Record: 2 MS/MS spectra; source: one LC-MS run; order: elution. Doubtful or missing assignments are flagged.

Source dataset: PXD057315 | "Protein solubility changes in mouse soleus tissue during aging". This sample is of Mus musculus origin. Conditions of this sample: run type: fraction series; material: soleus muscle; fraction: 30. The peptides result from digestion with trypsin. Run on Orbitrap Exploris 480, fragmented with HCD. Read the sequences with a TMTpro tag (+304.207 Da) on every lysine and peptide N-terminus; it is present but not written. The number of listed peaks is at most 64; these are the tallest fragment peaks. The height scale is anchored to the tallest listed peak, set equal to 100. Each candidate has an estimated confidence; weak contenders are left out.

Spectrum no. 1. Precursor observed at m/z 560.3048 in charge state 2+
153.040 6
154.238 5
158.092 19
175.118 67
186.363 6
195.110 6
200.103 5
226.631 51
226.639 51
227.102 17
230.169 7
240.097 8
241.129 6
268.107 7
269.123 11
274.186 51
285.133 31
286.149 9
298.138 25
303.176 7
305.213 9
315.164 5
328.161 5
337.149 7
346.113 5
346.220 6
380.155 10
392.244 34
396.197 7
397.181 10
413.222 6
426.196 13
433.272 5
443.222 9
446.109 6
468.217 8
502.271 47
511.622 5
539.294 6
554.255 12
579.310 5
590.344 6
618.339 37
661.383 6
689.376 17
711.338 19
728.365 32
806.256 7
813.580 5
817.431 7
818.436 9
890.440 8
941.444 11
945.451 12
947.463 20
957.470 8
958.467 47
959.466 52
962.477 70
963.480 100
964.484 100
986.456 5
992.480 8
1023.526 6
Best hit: SPEAQQR
Match confidence: likely
Matched peaks:
y1: 175.12
y2: 303.18
y4: 502.27
y6: 728.37
b1: 392.24
b3: 618.34
b4: 689.38
b5: 817.43
y1-NH3: 158.09
y2-NH3: 286.15
y3-H2O: 413.22
y6-NH3: 711.34
a3: 590.34
a4: 661.38
internal PEA: 298.14
internal AQQ: 328.16
internal PEAQ: 426.20
internal PEAQQ: 554.26
cleaved tag: 305.21

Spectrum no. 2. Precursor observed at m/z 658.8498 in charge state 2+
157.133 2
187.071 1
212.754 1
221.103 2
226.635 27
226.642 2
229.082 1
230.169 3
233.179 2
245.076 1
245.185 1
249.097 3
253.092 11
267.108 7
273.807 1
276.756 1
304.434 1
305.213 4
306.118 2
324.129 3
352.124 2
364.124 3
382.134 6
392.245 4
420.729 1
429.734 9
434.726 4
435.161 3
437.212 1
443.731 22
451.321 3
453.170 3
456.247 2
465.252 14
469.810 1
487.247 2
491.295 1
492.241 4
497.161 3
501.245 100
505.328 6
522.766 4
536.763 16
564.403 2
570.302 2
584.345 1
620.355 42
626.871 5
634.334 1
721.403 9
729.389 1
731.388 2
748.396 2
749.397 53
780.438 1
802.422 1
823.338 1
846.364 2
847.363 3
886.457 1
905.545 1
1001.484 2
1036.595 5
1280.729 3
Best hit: SIDEHDAII
Match confidence: likely
Matched peaks:
y2: 245.19
b1: 392.25
b2: 505.33
b3: 620.36
b4: 749.40
b5: 886.46
b5 2+: 443.73
b6: 1001.48
b6 2+: 501.25
b7 2+: 536.76
b4-H2O: 731.39
b5-H2O 2+: 434.73
b6-H2O 2+: 492.24
a4: 721.40
internal DA: 187.07
internal DE: 245.08
internal EH-H2O: 249.10
internal HD: 253.09
internal EH: 267.11
internal HDA: 324.13
internal DEH-H2O: 364.12
internal DEH: 382.13
internal HDAI: 437.21
internal EHDA: 453.17
internal DEHD: 497.16
cleaved tag: 305.21